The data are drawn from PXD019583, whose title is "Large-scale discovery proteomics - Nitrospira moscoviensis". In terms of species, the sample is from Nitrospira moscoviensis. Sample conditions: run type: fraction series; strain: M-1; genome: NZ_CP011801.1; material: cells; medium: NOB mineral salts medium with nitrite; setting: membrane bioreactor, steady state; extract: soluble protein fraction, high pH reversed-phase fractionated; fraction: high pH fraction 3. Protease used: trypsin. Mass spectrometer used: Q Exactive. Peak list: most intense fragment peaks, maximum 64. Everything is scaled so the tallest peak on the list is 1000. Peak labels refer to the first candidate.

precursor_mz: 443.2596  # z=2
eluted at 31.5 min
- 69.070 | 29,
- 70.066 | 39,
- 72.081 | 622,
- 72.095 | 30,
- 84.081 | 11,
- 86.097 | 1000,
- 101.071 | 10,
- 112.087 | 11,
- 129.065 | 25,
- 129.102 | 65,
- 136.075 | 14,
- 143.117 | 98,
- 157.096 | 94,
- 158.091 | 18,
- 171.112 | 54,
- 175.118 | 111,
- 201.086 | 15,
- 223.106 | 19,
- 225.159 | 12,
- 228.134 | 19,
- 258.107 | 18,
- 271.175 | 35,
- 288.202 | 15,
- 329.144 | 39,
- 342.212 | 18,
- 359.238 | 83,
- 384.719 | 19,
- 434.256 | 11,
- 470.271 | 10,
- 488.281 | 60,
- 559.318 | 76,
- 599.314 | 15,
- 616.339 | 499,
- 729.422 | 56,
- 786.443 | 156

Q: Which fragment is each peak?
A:
175.118 → y1 +R
288.202 → y2 +I
359.238 → y3 +A
488.281 → y4 +E
559.318 → y5 +A
616.339 → y6 +G
729.422 → y7 +I
786.443 → y8 +G
157.096 → b2 +VG
158.091 → y1-17
271.175 → y2-17
342.212 → y3-17
470.271 → y4-18
599.314 → y6-17
384.719 → y8-18^2
129.102 → a2
434.256 → parent-18^2
101.071 → internal-GA-28
129.065 → internal-GA
143.117 → internal-GI-28
171.112 → internal-GI
201.086 → internal-AE
228.134 → internal-GIG
258.107 → internal-GAE
329.144 → internal-GAEA
72.081 → immonium V
86.097 → immonium L/I
112.087 → immonium R-17

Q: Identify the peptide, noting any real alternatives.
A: VGIGAEAIR
How sure: very strong, 99%

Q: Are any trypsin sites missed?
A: It has none.